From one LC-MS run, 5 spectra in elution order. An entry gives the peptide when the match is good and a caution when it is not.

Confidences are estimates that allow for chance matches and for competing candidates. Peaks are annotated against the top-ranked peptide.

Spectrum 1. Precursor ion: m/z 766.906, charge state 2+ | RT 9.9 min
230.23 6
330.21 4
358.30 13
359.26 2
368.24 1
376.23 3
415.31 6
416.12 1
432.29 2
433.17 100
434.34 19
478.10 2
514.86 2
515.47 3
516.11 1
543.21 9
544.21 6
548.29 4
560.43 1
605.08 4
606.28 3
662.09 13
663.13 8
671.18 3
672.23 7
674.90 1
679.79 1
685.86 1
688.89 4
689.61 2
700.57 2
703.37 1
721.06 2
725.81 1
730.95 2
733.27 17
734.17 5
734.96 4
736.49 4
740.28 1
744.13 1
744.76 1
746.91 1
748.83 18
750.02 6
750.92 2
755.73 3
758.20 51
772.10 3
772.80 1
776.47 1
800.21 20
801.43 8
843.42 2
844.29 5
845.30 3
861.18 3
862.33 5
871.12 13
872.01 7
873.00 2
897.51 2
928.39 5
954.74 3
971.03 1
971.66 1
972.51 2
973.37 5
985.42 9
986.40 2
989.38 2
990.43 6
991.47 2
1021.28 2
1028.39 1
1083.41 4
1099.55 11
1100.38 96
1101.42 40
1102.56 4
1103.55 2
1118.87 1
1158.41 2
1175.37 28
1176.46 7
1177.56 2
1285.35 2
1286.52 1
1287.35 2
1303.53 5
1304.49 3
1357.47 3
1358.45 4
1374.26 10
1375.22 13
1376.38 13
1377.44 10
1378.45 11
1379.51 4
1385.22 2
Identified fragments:
ion	m/z
y1 +K[TMT6plex]	376.23
y2 +G	433.17
y3 +D	548.29
y4 +G	605.08
y5 +G	662.09
y6 +A	733.27
y7 +Q[Deamidated]	862.33
y8 +Q	990.43
y10 +GQ	1175.37
b3 +[TMT6plex]-QGQ	543.21
b4 +Q	671.18
b5 +Q[Deamidated]	800.21
b6 +A	871.12
b7 +G	928.39
b8 +G	985.42
b9 +D	1100.38
y7-H2O	844.29
y8-NH3	973.37
y10-NH3	1158.41
b9-NH3	1083.41
a1	330.21
b1 or y6-H2O^2	358.30
p-H2O^2	758.20
y2 M+1	434.34
y6 M+1	734.17
b6 M+1	872.01
b8 M+1	986.40
y8 M+1	991.47
b9 M+1	1101.42
y10 M+1	1176.46
Ranking:
1. [TMT6plex]-QGQQQ[Deamidated]AGGDGK[TMT6plex]	less likely
2. [TMT6plex]-QGQQ[Deamidated]QAGGDGK[TMT6plex]	less likely
3. [TMT6plex]-QGQ[Deamidated]QQAGGDGK[TMT6plex]	less likely
These differ only in where the modification sits.

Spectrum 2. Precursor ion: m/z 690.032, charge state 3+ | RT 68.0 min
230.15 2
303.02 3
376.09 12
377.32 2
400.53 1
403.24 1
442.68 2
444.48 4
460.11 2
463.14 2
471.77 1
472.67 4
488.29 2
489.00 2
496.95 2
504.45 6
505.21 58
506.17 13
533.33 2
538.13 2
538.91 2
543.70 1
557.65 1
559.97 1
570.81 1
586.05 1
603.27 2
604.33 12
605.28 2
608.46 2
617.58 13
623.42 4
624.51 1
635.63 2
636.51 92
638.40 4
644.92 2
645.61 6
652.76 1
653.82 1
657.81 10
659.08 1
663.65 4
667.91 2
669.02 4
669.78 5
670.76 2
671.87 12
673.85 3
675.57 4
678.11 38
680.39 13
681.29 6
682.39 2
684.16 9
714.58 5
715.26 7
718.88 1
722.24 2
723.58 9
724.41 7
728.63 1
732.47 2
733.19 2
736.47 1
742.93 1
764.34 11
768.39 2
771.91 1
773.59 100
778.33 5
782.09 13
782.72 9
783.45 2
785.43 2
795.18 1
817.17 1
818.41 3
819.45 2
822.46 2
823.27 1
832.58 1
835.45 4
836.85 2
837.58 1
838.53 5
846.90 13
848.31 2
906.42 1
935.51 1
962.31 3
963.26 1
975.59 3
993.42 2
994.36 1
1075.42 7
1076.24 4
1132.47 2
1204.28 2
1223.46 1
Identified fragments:
ion	m/z
y1 +K[TMT6plex]	376.09
y2 +E	505.21
y3 +V	604.33
y5 +SS	778.33
y6 +G	835.45
y8 +GT	993.42
b8	962.31
b9 +I	1075.42
b10 +G	1132.47
b15^2	782.09
b16^2 +E	846.90
b8-H2O^2	472.67
b12-H2O^2	636.51
b13-H2O^2	680.39
b15-H2O^2	773.59
b11^2 or y11-NH3^2	617.58
p-H2O^3	684.16
y2 M+1	506.17
y3 M+1	605.28
b8 M+1	963.26
y8 M+1	994.36
b9 M+1	1076.24
Ranking:
1. [TMT6plex]-DVN[Deamidated]GTTSGIGTGSSVEK[TMT6plex]	highly likely
Mods: a TMT 6/10/11-plex tag on the N-terminus, deamidation on N3 and a TMT 6/10/11-plex tag on K17
Intensity explained: 60%

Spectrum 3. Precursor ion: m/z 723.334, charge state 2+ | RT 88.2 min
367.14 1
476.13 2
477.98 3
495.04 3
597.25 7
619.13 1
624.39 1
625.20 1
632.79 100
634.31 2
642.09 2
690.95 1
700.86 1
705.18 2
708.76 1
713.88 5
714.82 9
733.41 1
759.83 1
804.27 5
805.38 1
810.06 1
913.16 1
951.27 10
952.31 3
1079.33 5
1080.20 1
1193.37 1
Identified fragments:
ion	m/z
y4	495.04
y5 +F	642.09
b5	804.27
b6 +F	951.27
b7 +Q	1079.33
b8 +N	1193.37
y4-NH3	477.98
b5 M+1	805.38
b6 M+1	952.31
b7 M+1	1080.20
Ranking:
1. [TMT6plex]-EMQDAFQNAY	almost certain
Mods: a TMT 6/10/11-plex tag on the N-terminus
Intensity explained: 20%

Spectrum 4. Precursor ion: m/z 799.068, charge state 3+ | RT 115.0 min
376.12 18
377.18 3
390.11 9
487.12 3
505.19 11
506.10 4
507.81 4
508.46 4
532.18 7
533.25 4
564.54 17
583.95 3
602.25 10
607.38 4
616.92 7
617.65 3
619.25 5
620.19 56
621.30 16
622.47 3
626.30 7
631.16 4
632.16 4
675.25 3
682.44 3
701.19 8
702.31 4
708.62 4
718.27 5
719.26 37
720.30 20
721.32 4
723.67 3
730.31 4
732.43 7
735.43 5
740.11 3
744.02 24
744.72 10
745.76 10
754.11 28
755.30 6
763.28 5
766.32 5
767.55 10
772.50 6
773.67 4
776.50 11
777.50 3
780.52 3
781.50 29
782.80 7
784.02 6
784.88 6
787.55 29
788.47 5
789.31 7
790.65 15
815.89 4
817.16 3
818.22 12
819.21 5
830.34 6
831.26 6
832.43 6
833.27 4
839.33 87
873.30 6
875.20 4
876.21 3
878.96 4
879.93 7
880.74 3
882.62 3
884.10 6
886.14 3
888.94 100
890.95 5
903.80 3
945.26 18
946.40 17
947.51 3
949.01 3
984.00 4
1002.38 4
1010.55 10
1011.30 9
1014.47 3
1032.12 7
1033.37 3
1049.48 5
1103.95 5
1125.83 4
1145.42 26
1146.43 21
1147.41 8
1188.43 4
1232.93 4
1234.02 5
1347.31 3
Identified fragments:
ion	m/z
y1 +K[TMT6plex]	376.12
y2 +E	505.19
y3 +N[Deamidated]	620.19
y4 +V	719.26
y5 +V	818.22
y7 +C[Carbamidomethyl]A	1049.48
b1 +[TMT6plex]-C[Carbamidomethyl]	390.11
b2 +P	487.12
b6	945.26
b8 +SL	1145.42
b11^2 +SNC[Carbamidomethyl]	754.11
b13^2 +AV	839.33
b16^2 +VN[Deamidated]E	1010.55
y3-H2O	602.25
y4-H2O	701.19
b11-H2O^2	744.72
y1 M+1	377.18
y2 M+1	506.10
y3 M+1	621.30
y4 M+1	720.30
y5 M+1	819.21
b8 M+1	1146.43
Ranking:
1. [TMT6plex]-C[Carbamidomethyl]PTDELSLSNC[Carbamidomethyl]AVVN[Deamidated]EK[TMT6plex]	more likely than not

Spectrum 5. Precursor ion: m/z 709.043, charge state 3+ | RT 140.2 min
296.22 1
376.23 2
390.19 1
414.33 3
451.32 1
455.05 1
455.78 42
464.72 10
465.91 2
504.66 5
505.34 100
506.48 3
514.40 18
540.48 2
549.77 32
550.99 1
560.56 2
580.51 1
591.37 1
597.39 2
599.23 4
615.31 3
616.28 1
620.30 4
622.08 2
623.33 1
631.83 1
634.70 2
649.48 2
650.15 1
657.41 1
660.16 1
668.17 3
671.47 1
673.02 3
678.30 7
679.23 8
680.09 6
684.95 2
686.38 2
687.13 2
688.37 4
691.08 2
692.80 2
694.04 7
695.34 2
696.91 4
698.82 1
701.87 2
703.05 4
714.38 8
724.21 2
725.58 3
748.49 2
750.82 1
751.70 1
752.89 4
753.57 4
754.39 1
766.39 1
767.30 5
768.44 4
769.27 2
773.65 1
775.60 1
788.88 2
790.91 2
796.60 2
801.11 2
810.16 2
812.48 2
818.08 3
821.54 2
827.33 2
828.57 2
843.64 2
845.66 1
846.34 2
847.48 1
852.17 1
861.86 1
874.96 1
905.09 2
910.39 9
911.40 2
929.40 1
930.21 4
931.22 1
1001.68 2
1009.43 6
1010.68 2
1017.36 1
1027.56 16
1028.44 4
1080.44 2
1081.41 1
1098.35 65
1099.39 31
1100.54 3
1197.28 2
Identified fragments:
ion	m/z
y4	505.34
y5 +N[Deamidated]	620.30
y6 +F	767.30
y7 +Y	930.21
y9 +PA	1098.35
y9^2	549.77
y10^2 +V	599.23
b4	615.31
b5 +V	714.38
b6 +I	827.33
b7^2 +T	464.72
b8 +V	1027.56
b8^2	514.40
b12^2	753.57
b7-H2O	910.39
y4 M+1	506.48
b4 M+1	616.28
y7 M+1	931.22
b8 M+1	1028.44
y9 M+1	1099.39
Ranking:
1. [TMT6plex]-VQSAVITVPAYFN[Deamidated]DSQR	highly likely
2. [TMT6plex]-VQSAVITVPAYFNDSQ[Deamidated]R	less likely
These differ only in where the modification sits.
Mods: a TMT 6/10/11-plex tag on the N-terminus and deamidation on N13
Intensity explained: 60%

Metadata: Organisms in this study: Homo sapiens and Mus musculus. Sample details: material: hippocampus; tmt channels: Ubqln2 knockout and wild type littermates mixed; method: TMT10-plex SPS-MS3, Orbitrap Fusion; fraction: 9. Protein digestion was performed with trypsin. Fragmentation method: CID. Fragment masses are of low resolution, good to about 0.5 m/z.